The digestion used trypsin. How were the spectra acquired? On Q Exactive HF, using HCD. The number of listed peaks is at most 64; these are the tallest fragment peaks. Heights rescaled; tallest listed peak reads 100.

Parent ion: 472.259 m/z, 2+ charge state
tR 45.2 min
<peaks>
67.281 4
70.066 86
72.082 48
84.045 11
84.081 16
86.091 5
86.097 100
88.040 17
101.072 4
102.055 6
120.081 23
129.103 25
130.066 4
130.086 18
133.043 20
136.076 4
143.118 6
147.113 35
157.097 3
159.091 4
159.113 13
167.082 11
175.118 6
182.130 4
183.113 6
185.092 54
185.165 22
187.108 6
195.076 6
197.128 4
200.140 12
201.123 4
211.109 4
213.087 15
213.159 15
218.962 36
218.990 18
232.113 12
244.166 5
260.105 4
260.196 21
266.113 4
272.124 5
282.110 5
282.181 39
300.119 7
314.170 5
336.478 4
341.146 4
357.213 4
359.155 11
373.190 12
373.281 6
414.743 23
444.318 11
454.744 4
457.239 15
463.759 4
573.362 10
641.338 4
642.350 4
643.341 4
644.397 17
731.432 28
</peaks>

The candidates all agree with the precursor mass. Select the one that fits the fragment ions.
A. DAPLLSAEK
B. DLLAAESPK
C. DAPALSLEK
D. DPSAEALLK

It's D: DPSAEALLK. The counts of b and y ions that match are 2 for A, 3 for B, 2 for C and 10 for D.

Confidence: 99%
Ions assigned: 86.097 [imm(L/I)]; 70.066 [imm(P)]; 185.092 [a2]; 147.113 [y1]; 731.432 [y7]; 129.103 [y1-H2O]; 414.743 [y8^2+]; 260.196 [y2]; 130.086 [y1-NH3]; 644.397 [y6]; 88.040 [a1]; 84.081 [imm(K-NH3)]; 213.087 [b2]; 444.318 [y4]; 84.045 [imm(E-H2O)]; 359.155 [SAEA internal]; 573.362 [y5]; 300.119 [b3]; 373.281 [y3]; 102.055 [imm(E)]; 195.076 [b2-H2O]; 282.110 [b3-H2O]; 314.170 [EAL internal]; 272.124 [a3]; 357.213 [y7-H2O^2+]